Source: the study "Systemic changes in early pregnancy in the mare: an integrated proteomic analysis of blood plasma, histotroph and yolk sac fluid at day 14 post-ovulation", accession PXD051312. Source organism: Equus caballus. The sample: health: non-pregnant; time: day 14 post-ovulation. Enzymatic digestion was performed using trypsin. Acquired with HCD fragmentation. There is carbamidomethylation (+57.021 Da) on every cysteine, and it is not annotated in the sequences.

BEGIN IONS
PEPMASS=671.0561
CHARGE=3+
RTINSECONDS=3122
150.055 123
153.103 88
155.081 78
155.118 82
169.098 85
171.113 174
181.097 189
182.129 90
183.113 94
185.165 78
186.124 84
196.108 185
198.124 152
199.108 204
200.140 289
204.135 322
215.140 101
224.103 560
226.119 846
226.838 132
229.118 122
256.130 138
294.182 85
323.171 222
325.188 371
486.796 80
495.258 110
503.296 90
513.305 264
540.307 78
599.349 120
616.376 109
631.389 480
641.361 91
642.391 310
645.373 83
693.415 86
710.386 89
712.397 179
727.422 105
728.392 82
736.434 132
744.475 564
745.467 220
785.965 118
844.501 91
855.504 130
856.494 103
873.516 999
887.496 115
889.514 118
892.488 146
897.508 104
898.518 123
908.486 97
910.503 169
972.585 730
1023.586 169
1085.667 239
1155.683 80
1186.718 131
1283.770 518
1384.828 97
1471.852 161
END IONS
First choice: KAP(ox)QVSTPTLVEIGRTLGK (70%); or something unlisted (30%)
Neutral mass: 2010.146 Da
Interpreted peaks:
- 171.11: internal IG
- 181.10: internal TP-H2O
- 182.13: b2-H2O
- 183.11: b2-NH3
- 186.12: y2-H2O
- 199.11: internal TP
- 200.14: b2
- 204.14: y2
- 215.14: internal TL
- 229.12: internal VE
- 486.80: y9(2+)
- 540.31: internal PTLVE
- 631.39: y6
- 642.39: y12(2+)
- 710.39: b7-H2O
- 727.42: y14-H2O(2+)
- 728.39: b7
- 736.43: y14(2+)
- 744.48: y7
- 785.97: y15(2+)
- 855.50: y8-H2O
- 856.49: y8-NH3
- 873.52: y8
- 897.51: y17-H2O(2+)
- 908.49: b9-H2O
- 972.59: y9
- 1085.67: y10
- 1186.72: y11
- 1283.77: y12
- 1384.83: y13
- 1471.85: y14